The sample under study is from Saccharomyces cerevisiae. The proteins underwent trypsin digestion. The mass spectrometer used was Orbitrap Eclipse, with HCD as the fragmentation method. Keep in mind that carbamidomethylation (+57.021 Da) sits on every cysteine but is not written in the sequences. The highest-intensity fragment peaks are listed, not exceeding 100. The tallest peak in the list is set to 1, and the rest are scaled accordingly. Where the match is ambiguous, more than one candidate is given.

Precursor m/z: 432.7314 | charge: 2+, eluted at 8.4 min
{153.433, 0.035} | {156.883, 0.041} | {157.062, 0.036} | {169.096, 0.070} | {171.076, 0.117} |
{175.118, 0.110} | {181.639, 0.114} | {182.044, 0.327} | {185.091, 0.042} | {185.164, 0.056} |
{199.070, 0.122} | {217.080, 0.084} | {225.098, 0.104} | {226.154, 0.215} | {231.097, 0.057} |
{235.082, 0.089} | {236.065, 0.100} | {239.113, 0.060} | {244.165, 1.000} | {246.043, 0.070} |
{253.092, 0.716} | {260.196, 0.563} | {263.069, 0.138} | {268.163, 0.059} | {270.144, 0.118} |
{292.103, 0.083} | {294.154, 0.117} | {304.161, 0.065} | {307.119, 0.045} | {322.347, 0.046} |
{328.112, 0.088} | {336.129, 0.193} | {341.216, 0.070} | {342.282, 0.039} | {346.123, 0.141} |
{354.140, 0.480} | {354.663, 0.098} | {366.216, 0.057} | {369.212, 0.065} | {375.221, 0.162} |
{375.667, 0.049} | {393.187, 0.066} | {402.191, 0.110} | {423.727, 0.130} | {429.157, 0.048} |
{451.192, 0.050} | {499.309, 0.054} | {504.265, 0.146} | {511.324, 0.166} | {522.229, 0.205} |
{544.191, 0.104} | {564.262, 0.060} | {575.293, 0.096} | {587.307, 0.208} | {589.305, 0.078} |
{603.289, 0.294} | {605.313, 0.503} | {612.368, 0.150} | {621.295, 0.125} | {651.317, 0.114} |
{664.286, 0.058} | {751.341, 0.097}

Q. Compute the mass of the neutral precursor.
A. That works out to 863.448 Da: (m/z − 1.00728) × 2.

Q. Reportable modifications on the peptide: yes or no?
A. No modifications to list.

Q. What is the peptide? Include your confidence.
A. {"DHTPAVPK": 0.99}

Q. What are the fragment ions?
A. 169.10 int(PA); 225.10 a(2); 226.15 y(2)-H2O; 235.08 b(2)-H2O; 239.11 int(HT); 244.17 y(2); 253.09 b(2); 268.16 int(PAV); 270.14 int(TPA); 336.13 b(3)-H2O; 354.14 b(3); 366.22 y(7)-H2O 2+; 369.21 int(TPAV); 375.22 y(7) 2+; 423.73 precursor-H2O 2+; 451.19 b(4); 511.32 y(5); 522.23 b(5); 603.29 b(6)-H2O; 612.37 y(6); 621.30 b(6)

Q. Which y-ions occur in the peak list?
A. y2, y5, y6 and y7.

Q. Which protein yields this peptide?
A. Phosphatidylinositol transfer protein PDR17 (PDR17, P53844), residues 9 to 16.